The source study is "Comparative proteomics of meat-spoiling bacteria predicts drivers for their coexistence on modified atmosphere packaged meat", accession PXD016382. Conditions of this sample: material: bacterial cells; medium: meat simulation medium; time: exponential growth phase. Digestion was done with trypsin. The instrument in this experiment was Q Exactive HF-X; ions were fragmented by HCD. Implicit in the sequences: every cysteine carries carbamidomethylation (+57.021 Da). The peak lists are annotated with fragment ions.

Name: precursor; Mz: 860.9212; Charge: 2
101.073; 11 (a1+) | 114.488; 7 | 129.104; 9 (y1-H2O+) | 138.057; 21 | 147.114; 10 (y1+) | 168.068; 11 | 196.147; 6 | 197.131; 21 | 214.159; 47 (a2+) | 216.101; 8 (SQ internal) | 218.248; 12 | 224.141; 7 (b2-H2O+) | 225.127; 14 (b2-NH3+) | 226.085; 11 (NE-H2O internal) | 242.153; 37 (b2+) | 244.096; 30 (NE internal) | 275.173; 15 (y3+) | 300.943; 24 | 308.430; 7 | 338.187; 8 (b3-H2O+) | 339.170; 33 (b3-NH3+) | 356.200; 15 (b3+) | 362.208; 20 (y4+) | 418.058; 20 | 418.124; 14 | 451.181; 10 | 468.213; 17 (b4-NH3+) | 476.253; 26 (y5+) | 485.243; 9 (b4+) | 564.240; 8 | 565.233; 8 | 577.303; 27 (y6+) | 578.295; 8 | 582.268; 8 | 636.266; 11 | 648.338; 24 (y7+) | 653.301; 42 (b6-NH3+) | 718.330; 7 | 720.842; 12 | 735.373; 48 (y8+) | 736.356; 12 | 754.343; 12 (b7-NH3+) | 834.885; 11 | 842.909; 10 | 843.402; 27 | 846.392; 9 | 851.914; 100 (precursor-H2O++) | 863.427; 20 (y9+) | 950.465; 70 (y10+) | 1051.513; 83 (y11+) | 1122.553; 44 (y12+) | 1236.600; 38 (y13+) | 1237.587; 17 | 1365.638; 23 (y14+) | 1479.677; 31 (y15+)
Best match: QLNENATSQSATNSGAK - 0.99
Modified residues: none; Chemical formula: C67H113N23O30; Theoretical neutral mass: 1719.8024 Da; Precursor error: +14.8 ppm; Backbone bonds with an ion: 14 of 16; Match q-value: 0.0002; Protein match: S41 family peptidase (RAK27_17835, A0AAW9JUJ5); Taxon: Carnobacterium maltaromaticum